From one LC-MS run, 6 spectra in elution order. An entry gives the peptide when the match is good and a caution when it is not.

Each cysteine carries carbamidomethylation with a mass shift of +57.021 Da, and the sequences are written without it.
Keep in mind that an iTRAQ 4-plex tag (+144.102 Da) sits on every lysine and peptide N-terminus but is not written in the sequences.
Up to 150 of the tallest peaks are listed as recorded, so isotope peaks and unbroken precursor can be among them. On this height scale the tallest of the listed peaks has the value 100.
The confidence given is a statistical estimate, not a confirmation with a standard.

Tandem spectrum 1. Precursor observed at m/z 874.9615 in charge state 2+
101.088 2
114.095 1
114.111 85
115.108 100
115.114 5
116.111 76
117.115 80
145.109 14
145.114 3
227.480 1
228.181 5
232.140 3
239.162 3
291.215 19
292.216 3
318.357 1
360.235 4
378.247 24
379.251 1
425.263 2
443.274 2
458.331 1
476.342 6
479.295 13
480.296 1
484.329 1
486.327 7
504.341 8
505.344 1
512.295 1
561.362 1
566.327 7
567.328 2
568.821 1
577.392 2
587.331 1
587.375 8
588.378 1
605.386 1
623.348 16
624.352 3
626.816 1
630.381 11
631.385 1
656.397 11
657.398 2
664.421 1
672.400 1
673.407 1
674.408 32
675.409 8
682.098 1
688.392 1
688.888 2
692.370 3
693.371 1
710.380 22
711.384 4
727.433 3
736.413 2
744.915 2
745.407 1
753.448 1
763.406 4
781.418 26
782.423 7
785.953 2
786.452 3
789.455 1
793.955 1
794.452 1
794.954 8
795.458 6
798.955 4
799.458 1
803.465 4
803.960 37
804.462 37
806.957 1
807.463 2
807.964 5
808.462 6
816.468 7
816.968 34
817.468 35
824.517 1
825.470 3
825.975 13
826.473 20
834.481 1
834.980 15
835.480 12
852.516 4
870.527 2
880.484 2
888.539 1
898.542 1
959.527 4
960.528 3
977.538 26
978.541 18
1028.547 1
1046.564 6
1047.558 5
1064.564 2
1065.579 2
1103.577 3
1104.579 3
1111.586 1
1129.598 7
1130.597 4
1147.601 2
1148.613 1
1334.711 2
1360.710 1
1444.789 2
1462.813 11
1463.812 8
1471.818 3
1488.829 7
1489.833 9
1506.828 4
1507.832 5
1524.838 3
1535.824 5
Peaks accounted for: 114.111 -> reporter ion, 115.108 -> reporter ion, 115.114 -> reporter ion, 116.111 -> reporter ion, 117.115 -> reporter ion, 145.109 -> cleaved tag, 232.140 -> b1+, 291.215 -> y1+, 292.216 -> y1+ isotope, 360.235 -> y2-H2O+, 378.247 -> y2+, 379.251 -> y2+ isotope, 476.342 -> a2+, 479.295 -> y3+, 480.296 -> y3+ isotope, 486.327 -> b2-H2O+, 504.341 -> b2+, 505.344 -> b2+ isotope, 566.327 -> y4+, 567.328 -> y4+ isotope, 577.392 -> a3+, 587.375 -> b3-H2O+, 588.378 -> b3-H2O+ isotope, 605.386 -> b3+, 623.348 -> y5+, 624.352 -> y5+ isotope, 626.816 -> b10-H2O++, 674.408 -> b4-H3PO4+, 675.409 -> b4-H3PO4+ isotope, 692.370 -> y6-H2O+, 693.371 -> y6-H2O+ isotope, 710.380 -> y6+, 711.384 -> y6+ isotope, 763.406 -> y7-H2O+, 781.418 -> y7+, 782.423 -> y7+ isotope, 825.975 -> prec-H3PO4++, 826.473 -> prec-H3PO4++ isotope, 870.527 -> b6-H3PO4+, 880.484 -> y8+, 959.527 -> y9-H2O+, 960.528 -> y9-H2O+ isotope, 977.538 -> y9+, 978.541 -> y9+ isotope, 1046.564 -> y10-H3PO4+, 1047.558 -> y10-H3PO4+ isotope, 1147.601 -> y11-H3PO4+, 1148.613 -> y11-H3PO4+ isotope
Putative IDs:
* SKTS[+79.9663]PVASGSTSK: very high, 98%
Modifications: phosphorylation on S4; Theoretical neutral mass: 1747.9083 Da; Explained intensity: 65%; Protein's organism: Mus musculus; Measured neutral mass: 1747.908 Da

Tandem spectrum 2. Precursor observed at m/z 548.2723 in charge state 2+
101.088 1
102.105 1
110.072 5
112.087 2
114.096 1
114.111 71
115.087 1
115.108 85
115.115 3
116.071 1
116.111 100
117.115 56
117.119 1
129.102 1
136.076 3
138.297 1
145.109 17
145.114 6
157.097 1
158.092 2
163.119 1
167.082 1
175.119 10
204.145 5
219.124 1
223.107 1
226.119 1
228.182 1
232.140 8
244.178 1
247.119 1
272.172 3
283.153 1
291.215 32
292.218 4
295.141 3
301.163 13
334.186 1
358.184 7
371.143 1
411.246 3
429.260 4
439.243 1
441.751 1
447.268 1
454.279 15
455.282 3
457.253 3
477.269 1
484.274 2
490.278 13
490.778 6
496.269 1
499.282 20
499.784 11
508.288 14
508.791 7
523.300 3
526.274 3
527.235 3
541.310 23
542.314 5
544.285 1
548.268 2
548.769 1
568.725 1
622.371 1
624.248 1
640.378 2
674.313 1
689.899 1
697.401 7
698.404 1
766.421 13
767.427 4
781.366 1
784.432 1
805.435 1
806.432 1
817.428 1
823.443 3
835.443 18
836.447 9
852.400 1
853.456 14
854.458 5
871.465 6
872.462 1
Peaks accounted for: 114.111 -> reporter ion, 115.108 -> reporter ion, 115.115 -> reporter ion, 116.111 -> reporter ion, 117.115 -> reporter ion, 117.119 -> reporter ion, 129.102 -> GV-CO internal, 136.076 -> Y immonium, 145.109 -> cleaved tag, 157.097 -> GV internal, 204.145 -> a1+, 232.140 -> b1+, 291.215 -> y1+, 292.218 -> y1+ isotope, 301.163 -> b2-H3PO4+, 358.184 -> b3-H3PO4+, 371.143 -> a2+, 454.279 -> y2+, 455.282 -> y2+ isotope, 457.253 -> b4-H3PO4+, 499.282 -> prec-H3PO4++, 499.784 -> prec-H3PO4++ isotope, 523.300 -> y3-H2O+, 541.310 -> y3+, 542.314 -> y3+ isotope, 544.285 -> b5-H3PO4+, 548.268 -> prec++, 548.769 -> prec++ isotope, 622.371 -> y4-H2O+, 624.248 -> b5-H2O+, 640.378 -> y4+, 697.401 -> y5+, 698.404 -> y5+ isotope, 766.421 -> y6-H3PO4+, 767.427 -> y6-H3PO4+ isotope
Putative IDs:
* SS[+79.9663]GVSYK: high, 95%
Modifications: phosphorylation on S2; Theoretical neutral mass: 1094.5253 Da; Explained intensity: 75%; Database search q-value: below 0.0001; Protein's organism: Mus musculus; Measured neutral mass: 1094.530 Da

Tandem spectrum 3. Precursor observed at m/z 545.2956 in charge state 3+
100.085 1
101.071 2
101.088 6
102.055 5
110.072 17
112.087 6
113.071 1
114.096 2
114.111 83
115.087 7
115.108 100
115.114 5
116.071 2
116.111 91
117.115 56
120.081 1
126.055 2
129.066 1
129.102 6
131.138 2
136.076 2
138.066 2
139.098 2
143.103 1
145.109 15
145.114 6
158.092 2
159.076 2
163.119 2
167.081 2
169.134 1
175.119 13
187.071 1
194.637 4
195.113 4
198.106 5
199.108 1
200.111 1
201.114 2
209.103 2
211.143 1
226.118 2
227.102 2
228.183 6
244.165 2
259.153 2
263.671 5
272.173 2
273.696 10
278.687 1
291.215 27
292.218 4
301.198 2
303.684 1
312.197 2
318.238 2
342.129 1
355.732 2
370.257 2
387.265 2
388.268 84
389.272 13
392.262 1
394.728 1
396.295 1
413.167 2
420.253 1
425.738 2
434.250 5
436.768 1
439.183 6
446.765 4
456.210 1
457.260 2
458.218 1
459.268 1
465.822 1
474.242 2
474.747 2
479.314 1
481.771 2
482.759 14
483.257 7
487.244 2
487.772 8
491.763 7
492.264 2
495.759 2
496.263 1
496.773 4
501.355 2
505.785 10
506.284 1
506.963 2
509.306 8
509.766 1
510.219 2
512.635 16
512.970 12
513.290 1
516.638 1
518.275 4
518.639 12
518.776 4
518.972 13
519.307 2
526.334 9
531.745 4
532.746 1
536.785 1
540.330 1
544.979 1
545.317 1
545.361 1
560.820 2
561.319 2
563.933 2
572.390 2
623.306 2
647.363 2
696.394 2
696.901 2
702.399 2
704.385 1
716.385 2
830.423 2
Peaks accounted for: 102.055 -> E immonium, 112.087 -> R-NH3 immonium, 114.111 -> reporter ion, 115.108 -> reporter ion, 115.114 -> reporter ion, 116.111 -> reporter ion, 117.115 -> reporter ion, 145.109 -> cleaved tag, 159.076 -> DA-CO internal, 187.071 -> DA internal, 194.637 -> y2++, 195.113 -> PP internal, 199.108 -> PE-CO internal, 211.143 -> IP internal, 227.102 -> PE internal, 263.671 -> b3-H3PO4++, 291.215 -> y1+, 292.218 -> y1+ isotope, 312.197 -> b4-H3PO4++, 342.129 -> PED internal, 370.257 -> y2-H2O+, 388.268 -> y2+, 389.272 -> y2+ isotope, 413.167 -> PEDA internal, 439.183 -> PPED internal, 457.260 -> y7++, 482.759 -> b7-H3PO4++, 483.257 -> b7-H3PO4++ isotope, 501.355 -> y3+, 505.785 -> y8++, 506.284 -> y8++ isotope, 510.219 -> PPEDA internal, 512.635 -> prec-H3PO4+++, 512.970 -> prec-H3PO4+++ isotope, 518.275 -> b8-H3PO4++, 518.776 -> b8-H3PO4++ isotope, 526.334 -> b3-H3PO4+, 531.745 -> b7++, 572.390 -> y4+, 623.306 -> PPEDAI internal
Putative IDs:
* RRS[+79.9663]PPEDAIPK: very high, 99%
Modifications: phosphorylation on S3; Theoretical neutral mass: 1632.8592 Da; Explained intensity: 71%; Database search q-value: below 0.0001; Protein's organism: Mus musculus; Measured neutral mass: 1632.865 Da

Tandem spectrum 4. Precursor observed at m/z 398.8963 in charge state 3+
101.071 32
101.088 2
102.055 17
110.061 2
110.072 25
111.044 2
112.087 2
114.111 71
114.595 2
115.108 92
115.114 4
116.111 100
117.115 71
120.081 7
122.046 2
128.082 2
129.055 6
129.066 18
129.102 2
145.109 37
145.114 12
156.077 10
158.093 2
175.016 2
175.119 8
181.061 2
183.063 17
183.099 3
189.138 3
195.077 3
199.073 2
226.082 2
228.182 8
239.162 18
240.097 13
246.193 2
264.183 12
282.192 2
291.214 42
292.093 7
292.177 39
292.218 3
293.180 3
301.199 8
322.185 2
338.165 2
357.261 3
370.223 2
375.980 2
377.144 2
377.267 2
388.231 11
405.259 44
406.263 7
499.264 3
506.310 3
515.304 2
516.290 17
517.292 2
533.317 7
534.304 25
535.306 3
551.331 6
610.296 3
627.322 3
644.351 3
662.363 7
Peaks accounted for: 101.071 -> Q immonium, 102.055 -> E immonium, 114.111 -> reporter ion, 115.108 -> reporter ion, 115.114 -> reporter ion, 116.111 -> reporter ion, 117.115 -> reporter ion, 120.081 -> F immonium, 145.109 -> cleaved tag, 264.183 -> a1+, 291.214 -> y1+, 292.177 -> b1+, 292.218 -> y1+ isotope, 293.180 -> b1+ isotope, 377.267 -> a2+, 388.231 -> y2-NH3+, 405.259 -> b2+, 406.263 -> b2+ isotope, 506.310 -> a3+, 515.304 -> y3-H2O+, 516.290 -> b3-H2O+, 517.292 -> b3-H2O+ isotope, 533.317 -> y3+, 534.304 -> b3+, 535.306 -> b3+ isotope, 644.351 -> b4-H2O+, 662.363 -> b4+
Putative IDs:
* FLEQQNK: very high, 99%
Modifications: only the fixed ones; Theoretical neutral mass: 1193.6648 Da; Explained intensity: 75%; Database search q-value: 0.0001; Measured neutral mass: 1193.667 Da

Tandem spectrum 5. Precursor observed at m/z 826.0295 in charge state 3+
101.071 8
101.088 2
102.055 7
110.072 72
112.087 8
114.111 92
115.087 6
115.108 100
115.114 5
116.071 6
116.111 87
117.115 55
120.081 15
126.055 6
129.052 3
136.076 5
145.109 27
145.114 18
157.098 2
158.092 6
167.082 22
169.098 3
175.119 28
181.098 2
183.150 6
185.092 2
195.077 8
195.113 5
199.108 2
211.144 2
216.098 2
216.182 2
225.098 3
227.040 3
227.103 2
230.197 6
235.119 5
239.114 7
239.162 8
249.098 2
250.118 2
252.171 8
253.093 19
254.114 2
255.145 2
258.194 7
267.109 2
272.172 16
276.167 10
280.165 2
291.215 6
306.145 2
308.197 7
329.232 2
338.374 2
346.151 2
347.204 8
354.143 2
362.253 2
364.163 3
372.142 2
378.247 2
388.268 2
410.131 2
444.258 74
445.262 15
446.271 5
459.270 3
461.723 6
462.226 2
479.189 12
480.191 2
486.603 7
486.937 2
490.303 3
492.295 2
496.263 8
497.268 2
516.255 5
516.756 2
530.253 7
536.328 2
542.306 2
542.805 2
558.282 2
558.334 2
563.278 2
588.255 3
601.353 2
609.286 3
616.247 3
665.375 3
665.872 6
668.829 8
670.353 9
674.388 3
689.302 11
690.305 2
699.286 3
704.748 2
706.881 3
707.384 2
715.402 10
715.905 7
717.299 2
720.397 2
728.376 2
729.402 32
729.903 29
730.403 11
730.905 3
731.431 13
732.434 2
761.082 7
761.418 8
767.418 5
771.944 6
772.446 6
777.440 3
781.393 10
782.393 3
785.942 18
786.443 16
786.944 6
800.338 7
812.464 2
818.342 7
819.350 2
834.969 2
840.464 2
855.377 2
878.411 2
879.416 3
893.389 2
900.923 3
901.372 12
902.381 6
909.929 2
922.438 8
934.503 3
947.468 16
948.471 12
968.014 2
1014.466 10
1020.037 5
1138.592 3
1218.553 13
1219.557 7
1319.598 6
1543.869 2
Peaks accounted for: 102.055 -> E immonium, 110.072 -> H immonium, 112.087 -> R-NH3 immonium, 114.111 -> reporter ion, 115.108 -> reporter ion, 115.114 -> reporter ion, 116.111 -> reporter ion, 117.115 -> reporter ion, 120.081 -> F immonium, 136.076 -> Y immonium, 145.109 -> cleaved tag, 158.092 -> y1-NH3+, 175.119 -> y1+, 199.108 -> PE-CO internal, 225.098 -> HD-CO internal, 227.103 -> PE internal, 230.197 -> a1+, 239.114 -> HT internal, 249.098 -> EH-H2O internal, 253.093 -> HD internal, 258.194 -> b1+, 267.109 -> EH internal, 276.167 -> y2+, 306.145 -> TGF internal, 329.232 -> b2+, 346.151 -> PEH-H2O internal, 347.204 -> y3+, 354.143 -> DHT internal, 364.163 -> PEH internal, 444.258 -> b3+, 445.262 -> b3+ isotope, 446.271 -> y4+, 461.723 -> b7++, 462.226 -> b7++ isotope, 479.189 -> DPEH internal, 480.191 -> DPEH internal isotope, 530.253 -> b8++, 609.286 -> b10++, 616.247 -> PEHDH internal, 670.353 -> b5+, 689.302 -> y5+, 690.305 -> y5+ isotope, 717.299 -> PEHDHT internal, 800.338 -> y6-H2O+, 818.342 -> y6+, 819.350 -> y6+ isotope, 922.438 -> b7+, 1014.466 -> y8-H3PO4+, 1218.553 -> y10-H3PO4+, 1219.557 -> y10-H3PO4+ isotope, 1319.598 -> y11-H3PO4+
Putative IDs:
* IADPEHDHTGFLT[+79.9663]EY[+79.9663]VATR: very high, 99%
Modifications: phosphorylation on T13 and phosphorylation on Y15; Theoretical neutral mass: 2475.0631 Da; Explained intensity: 60%; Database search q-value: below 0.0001; Protein's organism: Mus musculus; Measured neutral mass: 2475.067 Da

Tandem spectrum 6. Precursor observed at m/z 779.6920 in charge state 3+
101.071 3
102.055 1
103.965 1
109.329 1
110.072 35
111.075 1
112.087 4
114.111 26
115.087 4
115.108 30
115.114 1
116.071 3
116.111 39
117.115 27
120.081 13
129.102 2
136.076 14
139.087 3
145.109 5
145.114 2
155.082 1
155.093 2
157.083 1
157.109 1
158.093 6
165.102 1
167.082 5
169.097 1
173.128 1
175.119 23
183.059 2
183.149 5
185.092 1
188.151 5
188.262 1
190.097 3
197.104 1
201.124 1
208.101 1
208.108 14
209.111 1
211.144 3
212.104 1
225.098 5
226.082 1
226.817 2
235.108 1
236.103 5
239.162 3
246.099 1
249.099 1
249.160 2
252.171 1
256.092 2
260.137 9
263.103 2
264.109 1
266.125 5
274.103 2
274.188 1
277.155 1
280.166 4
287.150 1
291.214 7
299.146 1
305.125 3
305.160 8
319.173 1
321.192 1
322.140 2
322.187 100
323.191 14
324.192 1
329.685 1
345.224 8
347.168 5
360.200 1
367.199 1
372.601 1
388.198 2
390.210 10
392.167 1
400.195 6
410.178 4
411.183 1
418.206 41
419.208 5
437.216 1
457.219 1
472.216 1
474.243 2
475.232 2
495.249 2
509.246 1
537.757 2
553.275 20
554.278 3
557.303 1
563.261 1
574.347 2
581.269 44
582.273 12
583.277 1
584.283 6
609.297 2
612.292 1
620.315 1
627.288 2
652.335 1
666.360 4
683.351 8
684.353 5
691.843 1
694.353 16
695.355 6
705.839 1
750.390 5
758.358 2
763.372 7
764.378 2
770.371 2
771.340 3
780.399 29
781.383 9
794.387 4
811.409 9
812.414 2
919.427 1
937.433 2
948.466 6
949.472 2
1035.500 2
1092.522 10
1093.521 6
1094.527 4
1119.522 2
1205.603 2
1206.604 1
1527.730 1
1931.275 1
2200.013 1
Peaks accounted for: 101.071 -> Q immonium, 110.072 -> H immonium, 111.075 -> H immonium isotope, 112.087 -> R-NH3 immonium, 114.111 -> reporter ion, 115.108 -> reporter ion, 115.114 -> reporter ion, 116.111 -> reporter ion, 117.115 -> reporter ion, 120.081 -> F immonium, 136.076 -> Y immonium, 145.109 -> cleaved tag, 157.109 -> y1-H2O+, 158.093 -> y1-NH3+, 173.128 -> IS-CO internal, 175.119 -> y1+, 183.149 -> PL-CO internal, 197.104 -> SH-CO internal, 201.124 -> IS internal, 211.144 -> PL internal, 225.098 -> SH internal, 235.108 -> AY internal, 249.160 -> YI-CO internal, 260.137 -> b1+, 263.103 -> FD internal, 266.125 -> HQ internal, 277.155 -> YI internal, 305.160 -> y2-NH3+, 319.173 -> a2+, 322.140 -> SAY internal, 322.187 -> y2+, 323.191 -> y2+ isotope, 324.192 -> y2+ 2nd isotope, 347.168 -> b2+, 390.210 -> a3+, 400.195 -> b3-H2O+, 410.178 -> GSHQ internal, 411.183 -> GSHQ internal isotope, 418.206 -> b3+, 419.208 -> b3+ isotope, 437.216 -> y3+, 509.246 -> y8-H2O++, 537.757 -> y9-H2O++, 553.275 -> a4+, 554.278 -> a4+ isotope, 563.261 -> b4-H2O+, 581.269 -> b4+, 582.273 -> b4+ isotope, 583.277 -> b4+ 2nd isotope, 584.283 -> y4+, 620.315 -> PLGSHQ internal, 666.360 -> a5+, 683.351 -> y5+, 684.353 -> y5+ isotope, 694.353 -> b5+, 695.355 -> b5+ isotope, 763.372 -> b6-H2O+, 764.378 -> b6-H2O+ isotope, 781.383 -> b6+, 794.387 -> y6-NH3+, 811.409 -> y6+, 812.414 -> y6+ isotope, 937.433 -> b8-H3PO4+, 948.466 -> y7+, 949.472 -> y7+ isotope, 1035.500 -> y8+, 1092.522 -> y9+, 1093.521 -> y9+ isotope, 1094.527 -> y9+ 2nd isotope, 1205.603 -> y10+, 1206.604 -> y10+ isotope
Putative IDs:
* DSAYISSS[+79.9663]PLGSHQVFDFR: moderate, 75%
* DSAYISS[+79.9663]SPLGSHQVFDFR: very low, 20%
Same sequence; the site is what is uncertain.
Protein's organism: Mus musculus; Measured neutral mass: 2336.054 Da

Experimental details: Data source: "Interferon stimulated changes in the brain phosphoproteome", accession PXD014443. The origin of the sample is Mus musculus. The study asks how type I interferon (IFN-α) changes protein phosphorylation in the brain. Primary mouse microglia and astrocytes were treated with IFN-α for 0, 5, 15 and 30 min, and cerebella of transgenic GIFN39 mice with brain-targeted IFN-α production were compared with wild-type mice. Conditions were multiplexed with isobaric labels, and peptides were split into phospho-enriched and non-phosphorylated populations with HILIC fractionation. Sample details: material: primary astrocytes; extract: singly phosphorylated peptides; fraction: 2. The sample was digested using trypsin. Run on Q Exactive.